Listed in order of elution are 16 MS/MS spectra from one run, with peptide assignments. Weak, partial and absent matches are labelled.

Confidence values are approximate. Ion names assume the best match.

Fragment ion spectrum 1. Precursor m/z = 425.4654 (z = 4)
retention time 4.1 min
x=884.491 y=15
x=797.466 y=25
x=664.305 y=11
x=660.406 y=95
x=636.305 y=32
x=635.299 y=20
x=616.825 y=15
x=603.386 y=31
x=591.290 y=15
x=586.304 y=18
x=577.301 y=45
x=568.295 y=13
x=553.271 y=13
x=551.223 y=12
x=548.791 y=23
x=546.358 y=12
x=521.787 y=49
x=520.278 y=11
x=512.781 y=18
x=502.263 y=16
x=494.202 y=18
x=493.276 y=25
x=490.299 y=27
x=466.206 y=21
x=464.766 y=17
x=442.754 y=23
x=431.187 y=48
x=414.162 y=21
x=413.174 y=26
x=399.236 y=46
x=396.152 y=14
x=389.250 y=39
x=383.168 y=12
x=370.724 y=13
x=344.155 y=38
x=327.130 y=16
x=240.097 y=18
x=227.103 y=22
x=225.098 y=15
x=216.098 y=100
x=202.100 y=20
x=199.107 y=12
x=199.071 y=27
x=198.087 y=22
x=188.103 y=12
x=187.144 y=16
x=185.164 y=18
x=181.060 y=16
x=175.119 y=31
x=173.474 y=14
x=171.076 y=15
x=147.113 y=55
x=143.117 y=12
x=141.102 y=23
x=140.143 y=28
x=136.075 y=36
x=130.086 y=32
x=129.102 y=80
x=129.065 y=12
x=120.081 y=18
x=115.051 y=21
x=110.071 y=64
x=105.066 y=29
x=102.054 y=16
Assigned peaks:
immonium E 102.054
immonium H 110.071
y1-H2O 129.102
y1-NH3 130.086
y1 147.113
a2 188.103
b2-H2O 198.087
b2-NH3 199.071
int. PE-CO 199.107
b2 216.098
int. SH 225.098
int. PE 227.103
b3-NH3 327.130
b3 344.155
int. GTSH 383.168
y2 389.250
y6 2+ 399.236
b4-H2O 413.174
b4-NH3 414.162
b4 431.187
y7 2+ 442.754
y3 490.299
y8 2+ 493.276
y9-H2O 2+ 512.781
y9 2+ 521.787
y10-H2O 2+ 577.301
y10 2+ 586.304
y4 603.386
y5 660.406
y6 797.466
y7 884.491
Match: SQQSPEGTSHGLTK(gg)K
Confidence in the match: 99%
Other contenders: -

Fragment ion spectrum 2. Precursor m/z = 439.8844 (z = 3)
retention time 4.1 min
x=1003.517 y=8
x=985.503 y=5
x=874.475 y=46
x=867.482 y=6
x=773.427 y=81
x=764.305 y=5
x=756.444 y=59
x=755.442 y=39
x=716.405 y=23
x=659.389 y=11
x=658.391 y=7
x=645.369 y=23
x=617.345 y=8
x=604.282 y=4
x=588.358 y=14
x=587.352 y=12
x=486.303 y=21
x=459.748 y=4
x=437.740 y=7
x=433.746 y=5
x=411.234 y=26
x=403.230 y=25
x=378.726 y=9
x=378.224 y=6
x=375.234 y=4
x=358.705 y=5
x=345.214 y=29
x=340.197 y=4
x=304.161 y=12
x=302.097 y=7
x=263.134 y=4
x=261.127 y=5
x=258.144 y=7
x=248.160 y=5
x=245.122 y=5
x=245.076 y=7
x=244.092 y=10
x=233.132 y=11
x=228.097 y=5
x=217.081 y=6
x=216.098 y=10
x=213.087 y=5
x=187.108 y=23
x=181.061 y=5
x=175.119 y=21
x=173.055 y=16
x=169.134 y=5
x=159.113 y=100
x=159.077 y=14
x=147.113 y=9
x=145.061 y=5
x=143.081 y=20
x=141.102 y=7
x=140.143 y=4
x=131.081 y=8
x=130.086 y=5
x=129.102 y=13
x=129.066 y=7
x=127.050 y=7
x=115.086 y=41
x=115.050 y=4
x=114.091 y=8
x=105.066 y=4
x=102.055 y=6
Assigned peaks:
immonium E 102.055
a2 115.086
b2 143.081
y1 175.119
int. AGD 244.092
int. GDE 302.097
y2 304.161
y5 2+ 358.705
y3 403.230
y7 2+ 437.740
y4 645.369
y5 716.405
y6 773.427
y7 874.475
y8-H2O 985.503
y8 1003.517
Match: AAGDETGAK(gg)VER
Confidence in the match: 99%
Other contenders: -

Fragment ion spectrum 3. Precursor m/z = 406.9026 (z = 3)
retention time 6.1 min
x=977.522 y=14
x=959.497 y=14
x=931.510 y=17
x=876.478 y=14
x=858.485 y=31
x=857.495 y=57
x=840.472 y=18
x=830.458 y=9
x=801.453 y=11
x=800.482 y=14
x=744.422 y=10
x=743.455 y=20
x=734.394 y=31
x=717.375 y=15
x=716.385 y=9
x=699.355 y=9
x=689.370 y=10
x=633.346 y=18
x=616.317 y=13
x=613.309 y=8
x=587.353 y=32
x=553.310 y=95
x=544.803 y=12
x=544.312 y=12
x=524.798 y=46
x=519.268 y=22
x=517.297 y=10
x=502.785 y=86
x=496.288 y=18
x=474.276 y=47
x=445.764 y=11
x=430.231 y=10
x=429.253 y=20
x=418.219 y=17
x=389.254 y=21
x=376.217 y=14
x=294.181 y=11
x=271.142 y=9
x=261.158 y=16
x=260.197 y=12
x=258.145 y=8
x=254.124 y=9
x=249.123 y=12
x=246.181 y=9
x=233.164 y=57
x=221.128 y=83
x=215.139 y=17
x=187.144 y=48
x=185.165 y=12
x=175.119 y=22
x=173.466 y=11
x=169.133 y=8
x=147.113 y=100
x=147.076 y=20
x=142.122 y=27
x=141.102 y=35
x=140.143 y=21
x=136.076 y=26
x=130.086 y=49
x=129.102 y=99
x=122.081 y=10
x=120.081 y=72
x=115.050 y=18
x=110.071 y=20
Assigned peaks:
immonium F 120.081
y1-H2O 129.102
y1-NH3 130.086
y1 147.113
a2 187.144
b2 215.139
int. TF-CO 221.128
int. TF 249.123
y4 2+ 294.181
y2 389.254
int. FNR 418.219
y6 2+ 429.253
y7 2+ 502.785
int. TFNR 519.268
y8-H2O 2+ 544.312
y8-NH3 2+ 544.803
y8 2+ 553.310
y4 587.353
y5 743.455
b7 830.458
y6-NH3 840.472
y6 857.495
Match: ITFNRPTK(gg)K
Confidence in the match: 99%
Other contenders: -

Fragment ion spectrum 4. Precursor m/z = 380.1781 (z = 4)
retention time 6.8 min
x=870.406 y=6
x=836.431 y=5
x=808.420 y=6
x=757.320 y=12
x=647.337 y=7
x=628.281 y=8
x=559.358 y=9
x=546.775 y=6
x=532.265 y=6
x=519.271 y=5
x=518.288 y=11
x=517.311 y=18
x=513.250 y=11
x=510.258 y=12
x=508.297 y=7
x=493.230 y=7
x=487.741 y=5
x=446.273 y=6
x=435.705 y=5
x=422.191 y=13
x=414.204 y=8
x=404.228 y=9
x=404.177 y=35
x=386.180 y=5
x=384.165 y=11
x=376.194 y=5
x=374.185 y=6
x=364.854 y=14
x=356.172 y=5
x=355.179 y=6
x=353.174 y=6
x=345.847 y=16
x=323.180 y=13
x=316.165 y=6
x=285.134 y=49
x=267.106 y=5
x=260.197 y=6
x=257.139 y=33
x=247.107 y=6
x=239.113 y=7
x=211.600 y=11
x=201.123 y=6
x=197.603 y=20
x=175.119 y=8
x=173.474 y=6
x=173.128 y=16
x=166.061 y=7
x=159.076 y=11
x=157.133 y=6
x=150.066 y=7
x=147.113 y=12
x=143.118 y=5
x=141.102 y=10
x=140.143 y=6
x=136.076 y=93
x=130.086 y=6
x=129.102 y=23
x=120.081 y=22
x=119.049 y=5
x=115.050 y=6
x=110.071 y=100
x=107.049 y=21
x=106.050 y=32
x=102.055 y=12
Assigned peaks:
immonium E 102.055
y1 106.050
immonium H 110.071
immonium F 120.081
immonium Y 136.076
b3 2+ 211.600
int. TH 239.113
a2 257.139
int. HE 267.106
b2 285.134
int. FHA 356.172
b8 3+ 374.185
int. FTH 386.180
b3 422.191
b4 493.230
Match: HFHAK(gg)FTHEYS
Confidence in the match: 98%
Other contenders: -

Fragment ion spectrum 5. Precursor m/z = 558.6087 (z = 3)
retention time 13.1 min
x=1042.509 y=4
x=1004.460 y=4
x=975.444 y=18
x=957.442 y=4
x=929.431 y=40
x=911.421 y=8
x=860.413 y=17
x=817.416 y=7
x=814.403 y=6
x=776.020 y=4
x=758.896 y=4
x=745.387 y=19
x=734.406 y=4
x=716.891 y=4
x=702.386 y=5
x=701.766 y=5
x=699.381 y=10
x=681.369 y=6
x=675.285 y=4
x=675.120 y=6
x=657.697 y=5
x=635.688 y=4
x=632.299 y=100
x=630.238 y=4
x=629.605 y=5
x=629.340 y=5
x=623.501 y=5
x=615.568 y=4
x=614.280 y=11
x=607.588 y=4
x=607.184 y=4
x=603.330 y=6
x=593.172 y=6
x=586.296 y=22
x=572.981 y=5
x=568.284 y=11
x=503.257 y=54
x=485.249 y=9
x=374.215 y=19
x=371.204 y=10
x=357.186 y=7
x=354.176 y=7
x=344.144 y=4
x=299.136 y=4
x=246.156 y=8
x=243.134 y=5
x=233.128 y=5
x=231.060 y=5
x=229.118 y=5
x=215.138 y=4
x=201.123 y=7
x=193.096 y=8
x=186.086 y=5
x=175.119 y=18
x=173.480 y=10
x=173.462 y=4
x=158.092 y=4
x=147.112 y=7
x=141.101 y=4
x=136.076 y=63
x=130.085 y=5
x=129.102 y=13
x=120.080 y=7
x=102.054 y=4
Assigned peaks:
immonium E 102.054
y1-NH3 158.092
y1 175.119
int. QG 186.086
int. LD-CO 201.123
int. TL 215.138
int. LD 229.118
int. DD 231.060
int. LE 243.134
y2 246.156
int. LDD 344.144
b2-NH3 354.176
y3-NH3 357.186
b2 371.204
y3 374.215
b4 485.249
y4 503.257
b5-H2O 568.284
b5 586.296
y5-H2O 614.280
y5 632.299
b6-H2O 681.369
b6 699.381
y6 745.387
b7 814.403
y7 860.413
b8-H2O 911.421
b8 929.431
y8-H2O 957.442
y8 975.444
b9 1042.509
Match: K(gg)QGGTLDDLEEQAR
Confidence in the match: 99%
Other contenders: -

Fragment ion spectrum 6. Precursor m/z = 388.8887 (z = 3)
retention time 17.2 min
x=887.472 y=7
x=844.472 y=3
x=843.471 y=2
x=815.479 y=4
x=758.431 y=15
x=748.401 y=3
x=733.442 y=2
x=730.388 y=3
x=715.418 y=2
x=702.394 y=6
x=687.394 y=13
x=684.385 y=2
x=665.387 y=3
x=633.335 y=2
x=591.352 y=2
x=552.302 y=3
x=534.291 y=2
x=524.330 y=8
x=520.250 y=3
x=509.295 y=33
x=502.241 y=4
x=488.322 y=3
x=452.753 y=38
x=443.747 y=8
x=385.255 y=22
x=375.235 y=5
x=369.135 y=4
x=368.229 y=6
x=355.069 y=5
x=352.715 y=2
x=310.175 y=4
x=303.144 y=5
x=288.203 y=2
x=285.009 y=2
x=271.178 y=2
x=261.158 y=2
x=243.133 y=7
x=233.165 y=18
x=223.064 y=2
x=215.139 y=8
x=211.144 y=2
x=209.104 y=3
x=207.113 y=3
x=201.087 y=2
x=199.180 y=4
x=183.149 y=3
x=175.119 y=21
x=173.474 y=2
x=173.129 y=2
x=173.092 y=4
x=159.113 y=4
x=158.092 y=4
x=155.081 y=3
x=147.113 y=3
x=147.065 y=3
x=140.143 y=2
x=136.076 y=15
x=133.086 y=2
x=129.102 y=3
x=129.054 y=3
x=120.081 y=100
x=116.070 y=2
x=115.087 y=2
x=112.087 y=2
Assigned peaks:
immonium R-NH3 112.087
immonium F 120.081
y1-H2O 129.102
immonium Y 136.076
y1 147.113
a2 233.165
b2 261.158
y2 310.175
y7 2+ 452.753
y8 2+ 509.295
b6 758.431
y7-NH3 887.472
Match: FIQRVNPYK
Confidence in the match: 70%
Other contenders: -

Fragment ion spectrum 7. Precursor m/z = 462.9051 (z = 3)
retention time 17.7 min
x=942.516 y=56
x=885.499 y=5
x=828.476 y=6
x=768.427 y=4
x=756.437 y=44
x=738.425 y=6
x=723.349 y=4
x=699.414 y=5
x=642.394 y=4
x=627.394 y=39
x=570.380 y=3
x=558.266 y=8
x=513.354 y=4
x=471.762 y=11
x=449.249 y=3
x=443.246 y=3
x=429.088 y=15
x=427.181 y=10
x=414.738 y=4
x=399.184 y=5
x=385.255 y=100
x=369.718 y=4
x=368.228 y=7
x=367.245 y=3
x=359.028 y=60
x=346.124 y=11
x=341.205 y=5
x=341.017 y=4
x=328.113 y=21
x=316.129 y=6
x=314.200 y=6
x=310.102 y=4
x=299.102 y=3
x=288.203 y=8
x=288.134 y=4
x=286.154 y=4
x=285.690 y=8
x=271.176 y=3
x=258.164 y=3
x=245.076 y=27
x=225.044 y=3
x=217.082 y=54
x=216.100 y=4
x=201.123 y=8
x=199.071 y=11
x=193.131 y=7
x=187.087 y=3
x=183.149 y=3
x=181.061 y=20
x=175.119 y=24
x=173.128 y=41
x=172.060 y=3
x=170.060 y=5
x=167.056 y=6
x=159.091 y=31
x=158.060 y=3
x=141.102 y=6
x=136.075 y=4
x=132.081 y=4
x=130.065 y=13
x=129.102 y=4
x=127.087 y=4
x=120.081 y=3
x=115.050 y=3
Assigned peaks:
immonium W 159.091
int. TV-CO 173.128
y1 175.119
y3 2+ 193.131
int. TV 201.123
a2 217.082
b2 245.076
y2-NH3 271.176
int. VW 286.154
int. WE-CO 288.134
y2 288.203
y4 2+ 314.200
int. WE 316.129
b3-H2O 328.113
b3 346.124
y3-H2O 367.245
y3-NH3 368.228
y5-H2O 2+ 369.718
y3 385.255
b4-H2O 427.181
y6 2+ 471.762
int. WEK(gg) 558.266
y4 627.394
y5-H2O 738.425
y5 756.437
y6 942.516
Match: DETVWEK(gg)PLR
Confidence in the match: 99%
Other contenders: -

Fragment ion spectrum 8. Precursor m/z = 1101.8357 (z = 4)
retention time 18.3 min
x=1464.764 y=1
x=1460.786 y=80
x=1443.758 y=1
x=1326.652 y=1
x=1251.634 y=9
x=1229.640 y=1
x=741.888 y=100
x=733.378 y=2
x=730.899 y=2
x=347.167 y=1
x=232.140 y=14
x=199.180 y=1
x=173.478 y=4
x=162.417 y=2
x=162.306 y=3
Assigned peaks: nothing assigned
Match: unknown

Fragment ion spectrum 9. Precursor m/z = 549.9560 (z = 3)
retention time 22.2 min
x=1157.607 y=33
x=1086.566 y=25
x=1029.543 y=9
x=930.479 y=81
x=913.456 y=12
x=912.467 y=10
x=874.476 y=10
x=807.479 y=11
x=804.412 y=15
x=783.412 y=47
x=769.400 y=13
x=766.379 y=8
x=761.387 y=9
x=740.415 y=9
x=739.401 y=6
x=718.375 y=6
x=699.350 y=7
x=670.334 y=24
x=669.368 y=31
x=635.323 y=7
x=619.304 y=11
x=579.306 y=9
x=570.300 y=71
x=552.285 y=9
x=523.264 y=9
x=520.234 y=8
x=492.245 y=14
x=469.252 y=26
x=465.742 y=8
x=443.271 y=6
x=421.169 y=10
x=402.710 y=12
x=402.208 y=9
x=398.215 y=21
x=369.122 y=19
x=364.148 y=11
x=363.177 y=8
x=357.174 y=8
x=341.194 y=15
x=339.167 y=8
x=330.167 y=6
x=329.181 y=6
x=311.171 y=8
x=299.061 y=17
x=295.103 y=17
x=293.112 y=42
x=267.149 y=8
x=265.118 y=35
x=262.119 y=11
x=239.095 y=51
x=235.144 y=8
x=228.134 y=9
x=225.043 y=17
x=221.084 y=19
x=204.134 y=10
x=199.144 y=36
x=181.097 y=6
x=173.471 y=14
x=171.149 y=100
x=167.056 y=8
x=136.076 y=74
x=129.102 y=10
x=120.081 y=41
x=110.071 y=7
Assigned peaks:
immonium H 110.071
immonium F 120.081
y1-H2O 129.102
immonium Y 136.076
a2 171.149
b2 199.144
y2 204.134
int. AGV 228.134
int. FN 262.119
int. YE-CO 265.118
int. YE 293.112
int. VTAG 329.181
y3 341.194
int. EAGV 357.174
int. YEA 364.148
y4 398.215
int. YEAG 421.169
y9 2+ 465.742
y5 469.252
y6-H2O 552.285
y6 570.300
y12 2+ 579.306
b6 619.304
y7 669.368
b7 718.375
y8-NH3 766.379
y8 783.412
y9-H2O 912.467
y9-NH3 913.456
y9 930.479
y10 1029.543
y11 1086.566
y12 1157.607
Match: VVYEAGVFNVTAGHGK
Confidence in the match: 99%
Other contenders: -

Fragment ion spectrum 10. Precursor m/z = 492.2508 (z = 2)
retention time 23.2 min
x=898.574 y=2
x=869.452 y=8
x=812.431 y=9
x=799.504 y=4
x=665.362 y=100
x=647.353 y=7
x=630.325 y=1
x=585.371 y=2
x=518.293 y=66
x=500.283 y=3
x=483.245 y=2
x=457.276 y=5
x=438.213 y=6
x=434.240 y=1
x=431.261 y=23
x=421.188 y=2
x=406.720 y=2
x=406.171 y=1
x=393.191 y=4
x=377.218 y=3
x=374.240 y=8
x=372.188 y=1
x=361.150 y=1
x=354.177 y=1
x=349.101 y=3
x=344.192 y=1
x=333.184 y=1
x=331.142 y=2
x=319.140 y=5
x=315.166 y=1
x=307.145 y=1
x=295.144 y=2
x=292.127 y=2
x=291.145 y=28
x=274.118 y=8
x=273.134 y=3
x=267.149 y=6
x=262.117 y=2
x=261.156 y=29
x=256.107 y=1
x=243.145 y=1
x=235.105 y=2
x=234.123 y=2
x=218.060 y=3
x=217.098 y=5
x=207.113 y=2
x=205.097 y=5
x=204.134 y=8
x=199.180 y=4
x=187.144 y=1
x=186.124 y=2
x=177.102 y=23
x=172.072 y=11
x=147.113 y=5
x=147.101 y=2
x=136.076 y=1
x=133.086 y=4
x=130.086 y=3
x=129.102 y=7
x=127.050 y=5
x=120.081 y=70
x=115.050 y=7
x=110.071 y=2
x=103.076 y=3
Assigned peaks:
b2 115.050
immonium F 120.081
y1-H2O 129.102
y1-NH3 130.086
y1 147.113
b3 172.072
int. GF-CO 177.102
y2-H2O 186.124
y2 204.134
int. GF 205.097
int. FS-CO 207.113
int. FS-H2O 217.098
int. FS 235.105
y3-H2O 243.145
y3 261.156
int. GGF 262.117
int. FF-CO 267.149
int. FSG-H2O 274.118
a4 291.145
int. FSG 292.127
int. FF 295.144
int. SGLG 315.166
b4 319.140
y7 2+ 333.184
y4 374.240
y8 2+ 406.720
y5 431.261
precursor-H2O 2+ 483.245
y6-H2O 500.283
y6 518.293
y7-H2O 647.353
y7 665.362
y8 812.431
y9 869.452
Match: GGGFFSGLGGK
Confidence in the match: 90%
Other contenders: -

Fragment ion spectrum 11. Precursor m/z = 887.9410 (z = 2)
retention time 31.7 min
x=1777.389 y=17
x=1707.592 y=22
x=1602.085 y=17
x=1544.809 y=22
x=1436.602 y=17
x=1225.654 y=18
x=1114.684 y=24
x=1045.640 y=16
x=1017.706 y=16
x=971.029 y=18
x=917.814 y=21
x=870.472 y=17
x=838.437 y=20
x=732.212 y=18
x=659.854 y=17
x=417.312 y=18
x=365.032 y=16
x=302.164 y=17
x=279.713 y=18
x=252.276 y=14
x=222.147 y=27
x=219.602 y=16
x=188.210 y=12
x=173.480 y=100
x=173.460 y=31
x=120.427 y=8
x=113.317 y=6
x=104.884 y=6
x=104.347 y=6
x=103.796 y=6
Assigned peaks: nothing assigned
Match: no reliable match

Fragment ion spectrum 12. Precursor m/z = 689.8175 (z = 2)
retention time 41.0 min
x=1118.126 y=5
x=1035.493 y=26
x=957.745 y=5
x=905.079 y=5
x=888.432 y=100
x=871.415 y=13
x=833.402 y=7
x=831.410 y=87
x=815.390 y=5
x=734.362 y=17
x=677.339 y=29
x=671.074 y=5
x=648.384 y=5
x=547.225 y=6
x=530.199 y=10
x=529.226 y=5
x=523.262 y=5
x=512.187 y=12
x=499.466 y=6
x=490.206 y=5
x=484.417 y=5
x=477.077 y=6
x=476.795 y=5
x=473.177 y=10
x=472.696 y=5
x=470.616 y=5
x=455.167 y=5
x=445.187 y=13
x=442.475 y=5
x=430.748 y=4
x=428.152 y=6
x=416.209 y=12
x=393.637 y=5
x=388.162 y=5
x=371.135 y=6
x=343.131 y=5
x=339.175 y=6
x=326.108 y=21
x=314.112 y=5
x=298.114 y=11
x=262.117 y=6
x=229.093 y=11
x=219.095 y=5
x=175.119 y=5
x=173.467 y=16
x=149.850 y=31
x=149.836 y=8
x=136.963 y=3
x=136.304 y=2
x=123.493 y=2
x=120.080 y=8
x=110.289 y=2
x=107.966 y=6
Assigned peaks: nothing assigned
Match: not identified
A peptide near this m/z would explain some peaks: GGGGNFGPGPGSNFR [z=2] - y1 175.119, b4 229.093, b6 490.206, y4 523.262, b7 547.225, y6 677.339, y7 734.362, y8 831.410, y9 888.432

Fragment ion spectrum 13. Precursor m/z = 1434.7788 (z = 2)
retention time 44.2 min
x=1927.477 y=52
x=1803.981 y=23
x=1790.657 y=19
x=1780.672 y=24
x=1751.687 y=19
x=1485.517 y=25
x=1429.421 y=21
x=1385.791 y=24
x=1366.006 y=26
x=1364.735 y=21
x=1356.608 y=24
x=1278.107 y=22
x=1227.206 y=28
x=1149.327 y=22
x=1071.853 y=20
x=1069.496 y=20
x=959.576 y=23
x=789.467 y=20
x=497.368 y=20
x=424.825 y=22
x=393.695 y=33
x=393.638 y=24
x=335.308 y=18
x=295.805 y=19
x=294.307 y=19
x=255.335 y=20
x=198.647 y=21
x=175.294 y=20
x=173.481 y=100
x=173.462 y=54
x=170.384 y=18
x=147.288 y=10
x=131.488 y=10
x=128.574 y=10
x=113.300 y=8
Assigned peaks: nothing assigned
Match: no confident match

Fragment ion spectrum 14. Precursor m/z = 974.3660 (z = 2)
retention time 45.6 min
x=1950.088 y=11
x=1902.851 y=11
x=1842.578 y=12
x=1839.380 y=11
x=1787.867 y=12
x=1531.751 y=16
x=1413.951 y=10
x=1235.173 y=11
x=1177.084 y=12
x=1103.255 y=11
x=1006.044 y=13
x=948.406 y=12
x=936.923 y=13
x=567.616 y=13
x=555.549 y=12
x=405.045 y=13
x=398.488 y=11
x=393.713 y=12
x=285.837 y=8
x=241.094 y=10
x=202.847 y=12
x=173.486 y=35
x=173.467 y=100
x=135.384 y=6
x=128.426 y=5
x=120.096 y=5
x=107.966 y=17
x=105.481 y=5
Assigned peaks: nothing assigned
Match: none found

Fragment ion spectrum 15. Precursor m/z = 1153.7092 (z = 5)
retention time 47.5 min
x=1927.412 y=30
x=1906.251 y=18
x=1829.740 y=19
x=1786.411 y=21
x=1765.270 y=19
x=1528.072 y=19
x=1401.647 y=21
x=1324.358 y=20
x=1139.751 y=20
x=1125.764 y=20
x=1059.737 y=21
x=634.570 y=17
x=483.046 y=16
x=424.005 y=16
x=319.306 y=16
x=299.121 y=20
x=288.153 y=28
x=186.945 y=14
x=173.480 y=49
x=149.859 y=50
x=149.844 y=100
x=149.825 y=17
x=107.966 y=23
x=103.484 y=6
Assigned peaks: nothing assigned
Match: no peptide assigned

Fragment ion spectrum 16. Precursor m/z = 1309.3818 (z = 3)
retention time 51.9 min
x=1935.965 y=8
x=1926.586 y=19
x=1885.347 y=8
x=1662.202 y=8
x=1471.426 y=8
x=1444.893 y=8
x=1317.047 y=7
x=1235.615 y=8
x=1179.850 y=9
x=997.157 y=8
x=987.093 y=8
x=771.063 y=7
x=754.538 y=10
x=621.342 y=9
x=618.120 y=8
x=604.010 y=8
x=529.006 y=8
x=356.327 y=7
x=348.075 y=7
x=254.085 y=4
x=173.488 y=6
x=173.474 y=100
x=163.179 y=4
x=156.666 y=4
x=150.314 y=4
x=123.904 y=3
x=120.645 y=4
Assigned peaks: nothing assigned
Match: none found

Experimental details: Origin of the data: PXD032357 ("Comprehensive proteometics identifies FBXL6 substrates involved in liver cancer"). Sample species: Mus musculus. The study asks how FBXL6 overexpression in hepatocytes drives hepatocellular carcinoma by profiling ubiquitinated proteins. Liver tissues were compared: normal liver, tumour-adjacent tissue and HCC tumours from Fbxl6 LSL;Alb-Cre and Alb-Cre mice, with two replicates per tissue group. Sample conditions: material: liver tissue; health: tumour-adjacent tissue. The protein sample was treated with trypsin for digestion. Mass spectrometer Orbitrap Fusion, fragmentation HCD.